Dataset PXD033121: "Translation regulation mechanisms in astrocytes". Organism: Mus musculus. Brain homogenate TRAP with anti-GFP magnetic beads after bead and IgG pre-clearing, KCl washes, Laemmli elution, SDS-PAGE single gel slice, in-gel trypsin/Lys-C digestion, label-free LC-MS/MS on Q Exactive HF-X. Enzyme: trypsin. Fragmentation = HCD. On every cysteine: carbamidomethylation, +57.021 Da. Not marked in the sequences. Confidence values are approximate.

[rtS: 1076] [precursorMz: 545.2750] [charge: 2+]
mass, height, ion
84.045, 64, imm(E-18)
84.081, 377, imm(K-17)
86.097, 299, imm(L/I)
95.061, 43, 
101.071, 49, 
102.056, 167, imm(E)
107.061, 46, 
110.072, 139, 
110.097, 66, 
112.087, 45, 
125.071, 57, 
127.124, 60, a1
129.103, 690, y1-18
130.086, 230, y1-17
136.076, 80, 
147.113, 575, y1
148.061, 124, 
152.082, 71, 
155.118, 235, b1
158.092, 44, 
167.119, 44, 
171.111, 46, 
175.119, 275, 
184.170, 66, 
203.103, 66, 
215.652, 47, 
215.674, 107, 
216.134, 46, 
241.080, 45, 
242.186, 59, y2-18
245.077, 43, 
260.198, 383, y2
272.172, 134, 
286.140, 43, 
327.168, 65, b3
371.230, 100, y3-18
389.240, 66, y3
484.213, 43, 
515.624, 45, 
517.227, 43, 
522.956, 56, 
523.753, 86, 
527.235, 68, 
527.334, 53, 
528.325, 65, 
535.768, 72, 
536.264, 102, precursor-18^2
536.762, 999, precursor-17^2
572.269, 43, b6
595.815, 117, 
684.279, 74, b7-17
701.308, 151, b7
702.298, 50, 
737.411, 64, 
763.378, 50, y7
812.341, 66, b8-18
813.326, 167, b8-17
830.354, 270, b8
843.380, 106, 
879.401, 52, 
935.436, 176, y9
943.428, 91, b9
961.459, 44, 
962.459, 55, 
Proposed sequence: [+26.0157]-KGDSSAEELK
Match confidence: 0.90
Theoretical neutral mass: 1088.5350 Da
Mass error: +0.4 ppm
Share of listed intensity explained: 67%
Backbone bonds with an ion: 6 of 9
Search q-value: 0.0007
From protein: Large ribosomal subunit protein eL13 (Rpl13, P47963)
Precursor neutral mass: 1088.535 Da